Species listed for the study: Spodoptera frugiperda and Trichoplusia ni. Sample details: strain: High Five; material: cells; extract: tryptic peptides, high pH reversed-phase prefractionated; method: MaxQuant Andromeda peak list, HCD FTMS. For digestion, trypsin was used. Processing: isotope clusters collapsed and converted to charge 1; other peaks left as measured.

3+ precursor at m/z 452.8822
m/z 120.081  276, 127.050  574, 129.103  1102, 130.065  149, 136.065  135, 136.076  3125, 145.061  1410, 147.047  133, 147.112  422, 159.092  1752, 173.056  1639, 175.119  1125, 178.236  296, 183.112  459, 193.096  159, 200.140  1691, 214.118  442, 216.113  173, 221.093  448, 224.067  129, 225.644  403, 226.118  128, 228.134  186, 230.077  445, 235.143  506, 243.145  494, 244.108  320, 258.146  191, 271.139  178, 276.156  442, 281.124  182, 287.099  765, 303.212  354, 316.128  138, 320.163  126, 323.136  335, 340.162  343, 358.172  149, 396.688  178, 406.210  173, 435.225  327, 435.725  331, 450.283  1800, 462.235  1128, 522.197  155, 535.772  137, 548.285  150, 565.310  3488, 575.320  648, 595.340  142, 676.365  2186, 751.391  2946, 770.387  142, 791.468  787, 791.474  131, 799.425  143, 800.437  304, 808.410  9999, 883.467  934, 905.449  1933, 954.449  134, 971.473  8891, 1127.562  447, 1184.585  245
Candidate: DGGGVYGWDFKR - 99%
Monoisotopic mass: 1355.6258 Da
Precursor error: -0.8 ppm
Share of listed intensity explained: 70%
Bonds covered: 10 of 11
Protein match: Dolichol-phosphate mannosyltransferase subunit 1 (LOC113494321, A0A7E5VJP1)
Protein positions: 139-150
Species: Trichoplusia ni
Precursor neutral mass: 1355.625 Da
Order not shown by the fragments: D1-G2
Assigned peaks:
imm. F 120.081
imm. Y 136.076
a2 145.061
imm. W 159.092
b2 173.056
y1 175.119
int. YG-CO 193.096
int. GGV 214.118
int. GW-CO 216.113
int. YG 221.093
y3²⁺ 225.644
b3 230.077
int. GW 244.108
int. GGGV 271.139
b4 287.099
y2 303.212
int. GVY 320.163
y3 450.283
int. YGWD 522.197
y8²⁺ 535.772
y4-NH3 548.285
y4 565.310
y5 751.391
y6 808.410
y7-NH3 954.449
y7 971.473
y9 1127.562
y10 1184.585